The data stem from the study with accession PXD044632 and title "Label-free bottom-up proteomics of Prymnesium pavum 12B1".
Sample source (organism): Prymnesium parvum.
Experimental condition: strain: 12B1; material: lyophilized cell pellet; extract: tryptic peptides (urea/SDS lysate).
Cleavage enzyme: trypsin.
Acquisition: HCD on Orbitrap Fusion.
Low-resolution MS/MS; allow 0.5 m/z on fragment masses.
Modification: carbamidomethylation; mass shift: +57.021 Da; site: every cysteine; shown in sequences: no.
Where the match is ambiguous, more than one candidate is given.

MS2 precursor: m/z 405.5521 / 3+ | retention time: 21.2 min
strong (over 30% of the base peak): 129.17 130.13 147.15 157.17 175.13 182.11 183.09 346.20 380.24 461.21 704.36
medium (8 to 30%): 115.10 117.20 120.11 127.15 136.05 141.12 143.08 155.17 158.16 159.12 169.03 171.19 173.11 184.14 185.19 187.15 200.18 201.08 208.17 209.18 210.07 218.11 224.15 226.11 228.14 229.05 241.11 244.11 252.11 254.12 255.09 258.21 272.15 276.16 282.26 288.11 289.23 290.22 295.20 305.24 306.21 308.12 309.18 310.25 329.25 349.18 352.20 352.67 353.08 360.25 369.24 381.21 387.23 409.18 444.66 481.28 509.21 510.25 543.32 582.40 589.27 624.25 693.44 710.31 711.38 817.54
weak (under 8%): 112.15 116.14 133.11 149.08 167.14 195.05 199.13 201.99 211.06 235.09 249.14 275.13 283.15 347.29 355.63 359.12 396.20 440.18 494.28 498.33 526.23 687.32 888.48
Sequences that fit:
1. QVVAIDKDGNR: firm
Chemical formula: C50H87N17O18
Theoretical neutral mass: 1213.6415 Da
Precursor mass error: -5.8 ppm
Matched intensity: 30%
Backbone bonds with an ion: 9 of 10
From protein: AAA+ ATPase domain-containing protein (AB1Y20_006266, A0AB34J1D8)
Position in protein: 94-104
Species: Prymnesium parvum
Order not fixed by the main ion series: Q1-V2
Interpreted peaks: {"175.13": "y(1)", "289.23": "y(2)", "346.20": "y(3)", "461.21": "y(4)", "589.27": "y(5)", "295.20": "y(5) 2+", "704.36": "y(6)", "352.67": "y(6) 2+", "409.18": "y(7) 2+", "888.48": "y(8)", "444.66": "y(8) 2+", "228.14": "b(2)", "157.17": "y(1)-H2O", "272.15": "y(2)-NH3", "687.32": "y(6)-NH3", "309.18": "b(3)-H2O", "380.24": "b(4)-H2O", "200.18": "a(2)"}